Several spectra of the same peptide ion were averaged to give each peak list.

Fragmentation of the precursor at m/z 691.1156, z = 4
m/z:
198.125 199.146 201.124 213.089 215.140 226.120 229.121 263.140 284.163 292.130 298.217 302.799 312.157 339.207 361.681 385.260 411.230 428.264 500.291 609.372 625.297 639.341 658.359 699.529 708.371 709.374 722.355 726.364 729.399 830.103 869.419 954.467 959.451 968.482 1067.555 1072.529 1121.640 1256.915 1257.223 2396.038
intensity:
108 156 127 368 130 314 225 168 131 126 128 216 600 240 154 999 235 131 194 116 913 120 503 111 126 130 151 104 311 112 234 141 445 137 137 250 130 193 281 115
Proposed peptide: [+57.0215]-PAIGDNPFVVVLPDVVIDDASADPLR (0.99)
Modified residues: carbamidomethylation on the N-terminus
Monoisotopic mass: 2760.4334 Da
Bond coverage: 13 of 25
Taxon: Escherichia coli
What each peak is: 198.125 (a2+); 199.146 (int VV); 201.124 (int ID-CO); 213.089 (int PD); 226.120 (b2+); 229.121 (int ID); 298.217 (int VVV); 312.157 (int PDV); 339.207 (b3+); 385.260 (y3+); 411.230 (int PDVV); 500.291 (y4+); 625.297 (b6+); 639.341 (int PDVVID); 658.359 (y6+); 722.355 (b7+); 729.399 (y7+); 869.419 (b8+); 959.451 (y9+); 968.482 (b9+); 1067.555 (b10+); 1072.529 (y10+)

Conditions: Sample organism: Escherichia coli. Ion dissociation was performed by HCD.